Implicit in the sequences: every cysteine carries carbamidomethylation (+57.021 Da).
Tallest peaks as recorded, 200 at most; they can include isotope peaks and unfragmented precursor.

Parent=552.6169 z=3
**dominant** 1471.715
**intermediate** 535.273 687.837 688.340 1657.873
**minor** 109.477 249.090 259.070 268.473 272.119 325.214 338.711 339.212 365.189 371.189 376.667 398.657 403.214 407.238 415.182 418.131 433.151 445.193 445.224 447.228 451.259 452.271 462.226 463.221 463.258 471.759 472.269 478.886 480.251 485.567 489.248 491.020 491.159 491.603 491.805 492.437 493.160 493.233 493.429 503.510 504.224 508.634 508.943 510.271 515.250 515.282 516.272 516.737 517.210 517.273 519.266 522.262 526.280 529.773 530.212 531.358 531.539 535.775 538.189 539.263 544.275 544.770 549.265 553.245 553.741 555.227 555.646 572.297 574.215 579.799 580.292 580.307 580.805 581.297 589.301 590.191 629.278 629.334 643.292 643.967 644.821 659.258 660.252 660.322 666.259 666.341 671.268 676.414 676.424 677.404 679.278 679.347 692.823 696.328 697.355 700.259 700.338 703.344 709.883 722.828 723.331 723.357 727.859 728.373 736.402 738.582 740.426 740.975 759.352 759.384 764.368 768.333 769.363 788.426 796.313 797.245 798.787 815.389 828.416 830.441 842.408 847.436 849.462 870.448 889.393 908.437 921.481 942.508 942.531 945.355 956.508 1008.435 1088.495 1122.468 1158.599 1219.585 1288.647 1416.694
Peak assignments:
y5: 676.414
y5^2+: 338.711
y6^2+: 407.238
y7: 942.508
y7^2+: 471.759
y9: 1158.599
y9^2+: 579.799
y11^2+: 687.837
y12: 1471.715
b6-H2O: 581.297
int. PSET: 415.182
int. PSETD: 530.212
y5^2+ iso1: 339.212
y11^2+ iso1: 688.340
Suggested sequence: ALPSETDEHPKIYR [good]
PTMs: none
Monoisotopic mass: 1654.8315 Da
Backbone bonds with an ion: 6 of 13
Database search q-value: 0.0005
Protein match: 60S ribosomal protein L18a (LOC104245848, A0A1U7Y9R0)
Neutral mass: 1654.829 Da
Order not fixed by the main ion series: A1-L2, S4-E5, T6-D7, P10-R14

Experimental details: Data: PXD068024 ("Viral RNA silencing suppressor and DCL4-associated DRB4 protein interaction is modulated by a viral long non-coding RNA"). Origin (species): Nicotiana benthamiana. Agroinfiltrated leaves; biotin 200 µM for 6 h; RIPA lysis, desalting, streptavidin bead enrichment, on-bead trypsin digestion; nanoElute 2 with timsTOF Pro 2, DDA. Anti-Flag immunoprecipitation runs on Q Exactive Plus. Experimental condition: material: leaf; treatment: TurboID-EYFP-p14 (bait); extract: streptavidin enrichment of biotinylated proteins; dose: 200 µM biotin; time: 40 h post-infiltration plus 6 h biotin; method: timsTOF Pro 2, DDA. Digestion enzyme: trypsin.